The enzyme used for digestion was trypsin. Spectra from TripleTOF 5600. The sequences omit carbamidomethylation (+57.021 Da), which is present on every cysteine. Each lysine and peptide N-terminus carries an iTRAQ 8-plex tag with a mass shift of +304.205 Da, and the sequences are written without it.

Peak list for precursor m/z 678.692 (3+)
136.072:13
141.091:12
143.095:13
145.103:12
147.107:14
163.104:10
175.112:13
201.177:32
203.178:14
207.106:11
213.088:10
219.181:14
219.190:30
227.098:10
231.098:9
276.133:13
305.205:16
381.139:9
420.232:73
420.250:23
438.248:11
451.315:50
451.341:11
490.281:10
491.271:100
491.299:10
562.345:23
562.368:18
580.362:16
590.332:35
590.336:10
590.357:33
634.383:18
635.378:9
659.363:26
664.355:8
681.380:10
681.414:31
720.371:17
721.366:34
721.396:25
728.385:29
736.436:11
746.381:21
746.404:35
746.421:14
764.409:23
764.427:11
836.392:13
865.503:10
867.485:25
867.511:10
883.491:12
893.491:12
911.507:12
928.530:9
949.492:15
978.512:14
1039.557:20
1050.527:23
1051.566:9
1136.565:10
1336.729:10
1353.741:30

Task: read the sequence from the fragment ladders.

The precursor's neutral mass is 2033.054 Da, given m/z 678.692 and charge 3+.

For the y series, read from the C-terminus and start from water plus a proton (19.018):
y1 451.315: +432.297 = K(+304.21)
y2 580.362: +129.047 = E
y3 681.414: +101.052 = T
y? 867.485: +186.071 = a gap that may be W, or A + D, or E + G (this step gives no order)
End of the y ladder to MH+: 1166.58 = an open gap

b series from the N-terminal end, starting value H+ (1.007):
b1 420.232: +419.225 = D with the terminal +304.21
b2 491.271: +71.039 = A
b3 590.336: +99.065 = V
b5 764.409: +174.073 = a gap consistent with S + S

b 764.409 plus y 867.485 differs from the neutral mass plus two protons by 403.17 = an open gap

Putting the steps together: DAV<gap 174.073><gap 403.17><gap 186.071>TEK. This is not a full sequence.

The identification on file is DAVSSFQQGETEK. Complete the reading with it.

174.073 Da is SS, whose residues add up to 174.064.
403.17 Da is FQQ, whose residues add up to 403.186.
186.071 Da is GE, whose residues add up to 186.064.
Peptide mass: 2033.053 Da (calculated).

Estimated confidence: 99%
Ion assignments: 491.271 [b2], 420.232 [b1], 451.315 [y1], 746.404 [b5-H2O], 681.414 [y3], 659.363 [b4-H2O], 867.485 [y5], 562.345 [a3], 764.409 [b5], 580.362 [y2], 978.512 [y6-NH3], 590.336 [b3]